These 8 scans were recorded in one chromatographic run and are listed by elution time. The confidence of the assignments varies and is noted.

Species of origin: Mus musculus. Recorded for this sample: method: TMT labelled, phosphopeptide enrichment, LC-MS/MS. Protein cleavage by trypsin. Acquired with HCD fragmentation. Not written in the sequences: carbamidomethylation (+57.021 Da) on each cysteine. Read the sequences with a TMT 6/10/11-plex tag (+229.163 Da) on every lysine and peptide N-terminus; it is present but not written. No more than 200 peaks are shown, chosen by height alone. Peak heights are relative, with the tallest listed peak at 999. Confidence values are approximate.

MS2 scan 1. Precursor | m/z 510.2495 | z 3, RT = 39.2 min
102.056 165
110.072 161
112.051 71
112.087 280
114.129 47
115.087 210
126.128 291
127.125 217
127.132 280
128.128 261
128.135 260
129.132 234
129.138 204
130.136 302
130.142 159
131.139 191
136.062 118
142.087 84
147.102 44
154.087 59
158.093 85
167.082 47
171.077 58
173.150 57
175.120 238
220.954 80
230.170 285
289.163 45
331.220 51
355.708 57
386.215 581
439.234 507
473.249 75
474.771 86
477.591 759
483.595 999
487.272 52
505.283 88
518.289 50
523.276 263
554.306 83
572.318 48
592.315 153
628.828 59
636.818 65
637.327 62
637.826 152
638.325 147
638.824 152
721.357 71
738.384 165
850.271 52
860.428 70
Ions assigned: 175.12 y1 +R | 289.16 y3 +GG | 386.22 y4 +P | 331.22 b1 +T | 505.28 b3 +SS | 592.32 b4 +S | 721.36 b5 +E | 439.23 b6²⁺ +R | 158.09 y1-NH3 | 554.31 y6-H3PO4 | 355.71 y7-H3PO4²⁺ | 487.27 b3-H2O | 860.43 b6-NH3 | 523.28 b8-H3PO4²⁺ | 628.83 b11-H3PO4²⁺ | 477.59 prec-H3PO4³⁺ | 102.06 imm. E | 112.09 imm. R-NH3 | 230.17 intact tag | 126.13 tag reporter | 127.13 tag reporter | 127.13 tag reporter | 128.13 tag reporter | 128.14 tag reporter | 129.13 tag reporter | 129.14 tag reporter | 130.14 tag reporter | 130.14 tag reporter | 131.14 tag reporter
Match: TSSSERVS[+79.9663]PGGR
Confidence in the match: confident
Mass error: +1.4 ppm
Backbone bonds with an ion: 8 of 11

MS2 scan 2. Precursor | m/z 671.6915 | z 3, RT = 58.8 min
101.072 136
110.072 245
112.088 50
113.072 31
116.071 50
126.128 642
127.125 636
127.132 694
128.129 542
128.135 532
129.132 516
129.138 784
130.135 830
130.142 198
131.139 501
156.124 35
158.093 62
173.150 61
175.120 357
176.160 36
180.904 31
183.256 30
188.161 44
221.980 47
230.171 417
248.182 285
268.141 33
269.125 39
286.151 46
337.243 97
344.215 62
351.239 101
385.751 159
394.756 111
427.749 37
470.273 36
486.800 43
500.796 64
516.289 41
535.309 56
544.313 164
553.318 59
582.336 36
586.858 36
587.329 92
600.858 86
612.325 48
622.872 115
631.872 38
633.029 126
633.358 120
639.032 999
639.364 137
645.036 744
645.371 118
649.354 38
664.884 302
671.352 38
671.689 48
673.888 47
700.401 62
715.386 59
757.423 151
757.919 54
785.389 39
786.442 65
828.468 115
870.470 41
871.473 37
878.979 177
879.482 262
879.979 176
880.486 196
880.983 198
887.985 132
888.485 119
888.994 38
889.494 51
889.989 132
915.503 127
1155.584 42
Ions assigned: 175.12 y1 +R | 516.29 y4 +NVQ | 587.33 y5 +A | 715.39 y6 +Q | 828.47 y7 +L | 915.50 y8 +S | 344.22 b1 +N | 351.24 b2²⁺ +K | 158.09 y1-NH3 | 286.15 y2-NH3 | 786.44 y12-H3PO4²⁺ | 385.75 b3-H3PO4²⁺ | 500.80 b5-H3PO4²⁺ | 544.31 b6-H3PO4²⁺ | 600.86 b7-H3PO4²⁺ | 664.88 b8-H3PO4²⁺ | 700.40 b9-H3PO4²⁺ | 757.42 b10-H3PO4²⁺ | 639.03 prec-H3PO4³⁺ | 671.69 prec³⁺ | 101.07 imm. Q | 112.09 imm. R-NH3 | 230.17 intact tag | 126.13 tag reporter | 127.13 tag reporter | 127.13 tag reporter | 128.13 tag reporter | 128.14 tag reporter | 129.13 tag reporter | 129.14 tag reporter | 130.14 tag reporter | 130.14 tag reporter | 131.14 tag reporter | 639.36 prec-H3PO4³⁺ 13C | 757.92 b10-H3PO4²⁺ 13C
Match: NKS[+79.9663]TESLQANVQR
Confidence in the match: possible
Also possible: NKST[+79.9663]ESLQANVQR [possible]

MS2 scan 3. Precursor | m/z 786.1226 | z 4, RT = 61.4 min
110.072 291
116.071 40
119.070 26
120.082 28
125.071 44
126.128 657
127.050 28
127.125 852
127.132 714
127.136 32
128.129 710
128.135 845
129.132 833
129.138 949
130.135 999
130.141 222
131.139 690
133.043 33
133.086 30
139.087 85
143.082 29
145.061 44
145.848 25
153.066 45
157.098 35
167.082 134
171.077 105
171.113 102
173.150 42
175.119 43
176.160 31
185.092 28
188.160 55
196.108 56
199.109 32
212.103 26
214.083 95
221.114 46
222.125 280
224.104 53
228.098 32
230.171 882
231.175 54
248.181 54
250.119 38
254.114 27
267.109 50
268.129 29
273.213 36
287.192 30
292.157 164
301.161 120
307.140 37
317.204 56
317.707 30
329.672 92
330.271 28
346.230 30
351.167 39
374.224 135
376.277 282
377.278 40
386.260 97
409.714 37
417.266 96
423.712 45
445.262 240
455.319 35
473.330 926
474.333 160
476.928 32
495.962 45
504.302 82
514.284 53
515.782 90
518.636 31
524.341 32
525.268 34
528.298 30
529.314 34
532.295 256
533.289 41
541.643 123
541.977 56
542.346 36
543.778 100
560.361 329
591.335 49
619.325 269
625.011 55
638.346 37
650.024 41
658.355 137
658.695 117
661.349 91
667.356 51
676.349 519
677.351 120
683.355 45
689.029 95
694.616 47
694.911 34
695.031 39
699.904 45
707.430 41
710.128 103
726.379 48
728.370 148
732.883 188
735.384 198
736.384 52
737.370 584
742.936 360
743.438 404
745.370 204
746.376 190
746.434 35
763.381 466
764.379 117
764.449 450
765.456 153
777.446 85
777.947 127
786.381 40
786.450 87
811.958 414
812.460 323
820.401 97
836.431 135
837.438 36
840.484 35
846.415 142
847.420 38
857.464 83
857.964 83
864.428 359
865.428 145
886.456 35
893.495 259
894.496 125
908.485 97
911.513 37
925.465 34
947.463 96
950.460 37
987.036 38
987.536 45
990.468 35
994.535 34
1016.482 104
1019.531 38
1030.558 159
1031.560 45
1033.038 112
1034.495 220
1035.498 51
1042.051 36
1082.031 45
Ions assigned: 376.28 y1 +K | 473.33 y2 +P | 560.36 y3 +S | 707.43 y4 +F | 764.45 y5 +G | 893.50 y6 +E | 1030.56 y7 +H | 515.78 y7²⁺ | 742.94 y9²⁺ +PK | 287.19 b1 +G | 374.22 b2 +S | 445.26 b3 +A | 532.30 b4 +S | 619.33 b5 +S | 676.35 b6 +G | 763.38 b7 +S | 864.43 b8 +T | 455.32 y2-H2O | 542.35 y3-H2O | 746.43 y5-H2O | 777.45 y10-H3PO4²⁺ | 857.46 y11-H3PO4²⁺ | 514.28 b4-H2O | 745.37 b7-H2O | 846.42 b8-H2O | 947.46 b9-H2O | 1034.50 b10-H3PO4 | 346.23 a2 | 417.27 a3 | 504.30 a4 | 591.34 a5 | 735.38 a7 | 836.43 a8 | 127.05 internal-SG-H2O | 145.06 internal-SG | 157.10 internal-SP-CO | 167.08 internal-SP-H2O | 171.11 internal-PT-CO | 185.09 internal-SP | 199.11 internal-PT | 267.11 internal-HE | 110.07 imm. H | 120.08 imm. F | 133.04 imm. C(cam) | 230.17 intact tag | 126.13 tag reporter | 127.13 tag reporter | 127.13 tag reporter | 127.14 tag reporter | 128.13 tag reporter | 128.14 tag reporter | 129.13 tag reporter | 129.14 tag reporter | 130.14 tag reporter | 130.14 tag reporter | 131.14 tag reporter | 231.18 intact tag 13C | 377.28 y1 13C | 474.33 y2 13C | 677.35 b6 13C | 736.38 a7 13C | 743.44 y9²⁺ 13C | 746.38 b7-H2O 13C | 764.38 b7 13C | 765.46 y5 13C | 777.95 y10-H3PO4²⁺ 13C | 837.44 a8 13C | 847.42 b8-H2O 13C | 857.96 y11-H3PO4²⁺ 13C | 865.43 b8 13C | 894.50 y6 13C | 1031.56 y7 13C | 1035.50 b10-H3PO4 13C
Match: GSASSGSTTS[+79.9663]PTCS[+79.9663]PKHEGFSPK
Confidence in the match: likely
Also possible: GSASSGSTTSPT[+79.9663]CS[+79.9663]PKHEGFSPK [unlikely]; GSASSGSTT[+79.9663]SPTCS[+79.9663]PKHEGFSPK [unlikely]

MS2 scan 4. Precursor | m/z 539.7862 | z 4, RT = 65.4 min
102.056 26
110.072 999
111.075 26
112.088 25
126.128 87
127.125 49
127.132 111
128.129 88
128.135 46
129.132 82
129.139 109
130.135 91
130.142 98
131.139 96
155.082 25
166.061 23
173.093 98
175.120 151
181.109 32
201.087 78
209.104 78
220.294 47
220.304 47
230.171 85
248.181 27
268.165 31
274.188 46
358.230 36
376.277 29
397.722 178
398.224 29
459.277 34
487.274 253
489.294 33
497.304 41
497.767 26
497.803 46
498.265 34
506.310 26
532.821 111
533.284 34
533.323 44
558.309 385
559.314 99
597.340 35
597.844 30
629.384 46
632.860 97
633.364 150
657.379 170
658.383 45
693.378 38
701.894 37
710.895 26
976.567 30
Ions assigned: 175.12 y1 +R | 274.19 y2 +V | 358.23 b1 +Q | 487.27 b2 +E | 558.31 b3 +A | 657.38 b4 +V | 397.72 b5²⁺ +H | 497.77 b7²⁺ +AE | 533.28 b8²⁺ +A | 497.30 y9-H3PO4²⁺ | 532.82 y10-H3PO4²⁺ | 597.34 y11-H3PO4²⁺ | 632.86 y12-H3PO4²⁺ | 459.28 a2 | 629.38 a4 | 155.08 internal-PG | 173.09 internal-EA-CO | 181.11 internal-HA-CO | 201.09 internal-EA | 209.10 internal-HA | 268.17 internal-PGL | 102.06 imm. E | 110.07 imm. H | 112.09 imm. R-NH3 | 230.17 intact tag | 126.13 tag reporter | 127.13 tag reporter | 127.13 tag reporter | 128.13 tag reporter | 128.14 tag reporter | 129.13 tag reporter | 129.14 tag reporter | 130.14 tag reporter | 130.14 tag reporter | 131.14 tag reporter | 111.08 imm. H 13C | 398.22 b5²⁺ 13C | 497.80 y9-H3PO4²⁺ 13C | 533.32 y10-H3PO4²⁺ 13C | 559.31 b3 13C | 597.84 y11-H3PO4²⁺ 13C | 633.36 y12-H3PO4²⁺ 13C | 658.38 b4 13C
Match: QEAVHAEAPGLLRNS[+79.9663]VR
Confidence in the match: confident
Mass error: +2.5 ppm
Backbone bonds with an ion: 9 of 16

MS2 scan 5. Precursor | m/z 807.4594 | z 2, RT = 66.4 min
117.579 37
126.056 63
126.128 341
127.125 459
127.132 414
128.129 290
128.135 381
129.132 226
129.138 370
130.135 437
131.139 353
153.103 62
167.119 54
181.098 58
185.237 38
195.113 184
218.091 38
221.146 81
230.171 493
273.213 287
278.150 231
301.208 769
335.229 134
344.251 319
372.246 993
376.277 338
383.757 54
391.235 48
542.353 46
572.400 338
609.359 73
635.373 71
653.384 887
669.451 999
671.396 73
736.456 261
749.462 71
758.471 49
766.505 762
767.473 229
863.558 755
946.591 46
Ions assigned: 376.28 y1 +K | 572.40 y3 +PV | 669.45 y4 +P | 766.51 y5 +P | 383.76 y5²⁺ | 863.56 y6 +P | 301.21 b1 +A | 372.25 b2 +A | 946.59 y7-H3PO4 | 653.38 b5-H3PO4 | 273.21 a1 | 344.25 a2 | 758.47 prec-H3PO4²⁺ | 167.12 internal-PP-CO | 195.11 internal-PP | 391.24 internal-PPPV | 230.17 intact tag | 126.13 tag reporter | 127.13 tag reporter | 127.13 tag reporter | 128.13 tag reporter | 128.14 tag reporter | 129.13 tag reporter | 129.14 tag reporter | 130.14 tag reporter | 131.14 tag reporter
Match: AAPTT[+79.9663]PPPPVK
Confidence in the match: probable
Also possible: AAPT[+79.9663]TPPPPVK [unlikely]
Mass error: +2.9 ppm
Backbone bonds with an ion: 7 of 10

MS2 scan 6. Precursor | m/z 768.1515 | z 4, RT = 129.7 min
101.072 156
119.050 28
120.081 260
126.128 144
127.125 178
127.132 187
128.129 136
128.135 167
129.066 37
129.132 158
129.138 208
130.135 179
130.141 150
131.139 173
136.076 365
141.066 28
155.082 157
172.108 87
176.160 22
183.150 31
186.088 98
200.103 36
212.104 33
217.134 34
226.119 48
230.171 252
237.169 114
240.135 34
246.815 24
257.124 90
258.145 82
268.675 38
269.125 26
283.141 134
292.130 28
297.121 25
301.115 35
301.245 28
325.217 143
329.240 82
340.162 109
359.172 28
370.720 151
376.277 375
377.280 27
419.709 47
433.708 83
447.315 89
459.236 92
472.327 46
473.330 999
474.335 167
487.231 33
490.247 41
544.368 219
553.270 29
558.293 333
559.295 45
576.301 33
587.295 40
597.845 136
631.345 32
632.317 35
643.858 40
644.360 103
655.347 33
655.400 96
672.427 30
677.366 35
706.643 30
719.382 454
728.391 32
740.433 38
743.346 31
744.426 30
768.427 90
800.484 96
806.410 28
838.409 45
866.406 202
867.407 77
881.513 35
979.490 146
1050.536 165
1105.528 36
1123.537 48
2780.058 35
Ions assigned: 376.28 y1 +K | 473.33 y2 +P | 237.17 y2²⁺ | 544.37 y3 +A | 672.43 y4 +Q | 800.48 y6 +GA | 643.86 y12²⁺ | 329.24 b1 +V | 866.41 b5 | 979.49 b6 +I | 1123.54 b8 +SG | 655.40 y4-NH3 | 558.29 b3-H3PO4 | 655.35 b4-H3PO4 | 881.51 b6-H3PO4 | 1105.53 b8-H2O | 301.25 a1 | 838.41 a5 | 129.07 internal-GA | 155.08 internal-PG | 172.11 internal-AQ-CO | 186.09 internal-QG | 200.10 internal-AQ | 226.12 internal-GAP | 240.14 internal-ISG-H2O | 257.12 internal-QGA | 258.15 internal-ISG | 283.14 internal-GAPG | 292.13 internal-YQ | 340.16 internal-PGAGG | 487.23 internal-PGAGGF | 101.07 imm. Q | 120.08 imm. F | 136.08 imm. Y | 230.17 intact tag | 126.13 tag reporter | 127.13 tag reporter | 127.13 tag reporter | 128.13 tag reporter | 128.14 tag reporter | 129.13 tag reporter | 129.14 tag reporter | 130.14 tag reporter | 130.14 tag reporter | 131.14 tag reporter | 377.28 y1 13C | 474.34 y2 13C | 559.30 b3-H3PO4 13C | 867.41 b5 13C
Match: VCS[+79.9663]PIISGLYQGAGAPGAGGFGAQAPK
Confidence in the match: probable
Mass error: +6.8 ppm
Backbone bonds with an ion: 10 of 26

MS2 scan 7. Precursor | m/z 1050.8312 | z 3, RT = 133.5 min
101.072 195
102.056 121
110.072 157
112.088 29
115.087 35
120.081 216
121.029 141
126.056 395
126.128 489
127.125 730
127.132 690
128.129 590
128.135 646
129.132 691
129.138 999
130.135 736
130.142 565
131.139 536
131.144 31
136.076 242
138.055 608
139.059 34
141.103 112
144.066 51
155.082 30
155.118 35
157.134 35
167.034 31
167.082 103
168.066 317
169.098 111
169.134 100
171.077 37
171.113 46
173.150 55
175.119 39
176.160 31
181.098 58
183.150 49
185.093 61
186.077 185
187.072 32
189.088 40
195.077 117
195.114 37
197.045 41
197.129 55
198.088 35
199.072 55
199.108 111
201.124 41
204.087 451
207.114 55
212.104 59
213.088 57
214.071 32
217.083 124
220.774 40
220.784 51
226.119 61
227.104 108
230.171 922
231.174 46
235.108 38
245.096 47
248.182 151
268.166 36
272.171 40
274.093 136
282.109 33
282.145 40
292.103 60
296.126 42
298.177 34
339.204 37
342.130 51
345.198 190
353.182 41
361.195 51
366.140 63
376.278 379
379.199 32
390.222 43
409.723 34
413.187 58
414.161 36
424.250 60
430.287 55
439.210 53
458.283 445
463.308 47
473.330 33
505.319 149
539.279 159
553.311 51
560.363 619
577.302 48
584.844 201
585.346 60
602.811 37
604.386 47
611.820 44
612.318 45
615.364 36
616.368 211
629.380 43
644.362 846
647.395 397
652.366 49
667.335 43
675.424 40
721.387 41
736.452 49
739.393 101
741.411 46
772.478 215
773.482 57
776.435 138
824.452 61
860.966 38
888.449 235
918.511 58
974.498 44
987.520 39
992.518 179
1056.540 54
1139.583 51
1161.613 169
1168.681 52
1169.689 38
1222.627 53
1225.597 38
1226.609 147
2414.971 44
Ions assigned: 376.28 y1 +K | 463.31 y2 +S | 560.36 y3 +P | 647.40 y4 +S | 776.44 y5 +E | 992.52 y7 +SE | 1139.58 y8 +F | 1226.61 y9 +S | 345.20 b1 +D | 458.28 b2 +L | 644.36 b3 +W | 741.41 b4 +P | 888.45 b5 +M[+15.9949] | 987.52 b6 +V | 272.17 y3-NH3²⁺ | 629.38 y4-H2O | 974.50 y7-H2O | 824.45 b5-CH4SO | 1056.54 b7-H3PO4 | 430.29 a2 | 616.37 a3 | 342.13 internal-PED | 101.07 imm. Q | 102.06 imm. E | 120.08 imm. F | 230.17 intact tag | 126.13 tag reporter | 127.13 tag reporter | 127.13 tag reporter | 128.13 tag reporter | 128.14 tag reporter | 129.13 tag reporter | 129.14 tag reporter | 130.14 tag reporter | 130.14 tag reporter | 131.14 tag reporter | 131.14 tag reporter | 231.17 intact tag 13C
Match: DLWPM[+15.9949]VS[+79.9663]PEDTQSLSFSEESPSK
Confidence in the match: confident
Mass error: +5.1 ppm
Backbone bonds with an ion: 14 of 22

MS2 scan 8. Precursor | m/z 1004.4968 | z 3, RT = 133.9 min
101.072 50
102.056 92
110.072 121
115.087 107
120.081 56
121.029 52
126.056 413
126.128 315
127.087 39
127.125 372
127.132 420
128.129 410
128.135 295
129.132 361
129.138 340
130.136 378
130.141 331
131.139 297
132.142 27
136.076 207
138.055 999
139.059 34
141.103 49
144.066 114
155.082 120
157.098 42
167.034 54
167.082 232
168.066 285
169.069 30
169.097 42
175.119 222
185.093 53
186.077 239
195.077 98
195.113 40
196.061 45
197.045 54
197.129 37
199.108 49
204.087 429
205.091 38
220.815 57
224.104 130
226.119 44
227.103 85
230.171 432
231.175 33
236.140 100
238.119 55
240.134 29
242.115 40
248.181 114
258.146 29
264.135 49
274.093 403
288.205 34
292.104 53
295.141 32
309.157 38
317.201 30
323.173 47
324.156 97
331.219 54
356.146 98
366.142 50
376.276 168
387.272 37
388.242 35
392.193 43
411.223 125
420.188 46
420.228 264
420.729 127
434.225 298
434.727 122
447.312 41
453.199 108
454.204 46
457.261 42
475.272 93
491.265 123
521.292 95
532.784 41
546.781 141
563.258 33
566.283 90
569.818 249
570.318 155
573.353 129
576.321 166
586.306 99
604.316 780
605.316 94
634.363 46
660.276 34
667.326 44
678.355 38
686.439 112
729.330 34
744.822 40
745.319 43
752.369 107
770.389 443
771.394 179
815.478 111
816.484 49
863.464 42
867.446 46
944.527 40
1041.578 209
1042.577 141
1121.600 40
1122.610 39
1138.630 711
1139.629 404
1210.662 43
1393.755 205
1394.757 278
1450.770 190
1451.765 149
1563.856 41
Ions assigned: 175.12 y1 +R | 288.21 y2 +L | 387.27 y3 +V | 573.35 y4 +W | 686.44 y5 +I | 815.48 y6 +E | 944.53 y7 +E | 1041.58 y8 +P | 521.29 y8²⁺ | 1138.63 y9 +P | 569.82 y9²⁺ | 1393.76 y12 +PSA | 1450.77 y13 +G | 1563.86 y14 +L | 331.22 b1 +T | 388.24 b2 +G | 475.27 b3 +S | 604.32 b4 +E | 1121.60 y9-NH3 | 457.26 b3-H2O | 586.31 b4-H2O | 770.39 b6-H3PO4 | 867.45 b7-H3PO4 | 576.32 a4 | 224.10 internal-GPS-H2O | 240.13 internal-GSL-H2O | 242.12 internal-GPS | 258.15 internal-GSL | 323.17 internal-PPQ | 324.16 internal-PPE | 356.15 internal-PEE | 453.20 internal-PPEE | 566.28 internal-PPEEI | 752.37 internal-PPEEIW | 101.07 imm. Q | 102.06 imm. E | 230.17 intact tag | 126.13 tag reporter | 127.13 tag reporter | 127.13 tag reporter | 128.13 tag reporter | 128.14 tag reporter | 129.13 tag reporter | 129.14 tag reporter | 130.14 tag reporter | 130.14 tag reporter | 131.14 tag reporter | 132.14 tag reporter 13C | 231.18 intact tag 13C | 454.20 internal-PPEE 13C | 570.32 y9²⁺ 13C | 605.32 b4 13C | 771.39 b6-H3PO4 13C | 816.48 y6 13C | 1042.58 y8 13C | 1122.61 y9-NH3 13C | 1139.63 y9 13C | 1394.76 y12 13C | 1451.77 y13 13C
Match: TGSEPS[+79.9663]PPQGGGSLGPSAPPEEIWVLR
Confidence in the match: confident
Mass error: +1.5 ppm
Backbone bonds with an ion: 16 of 26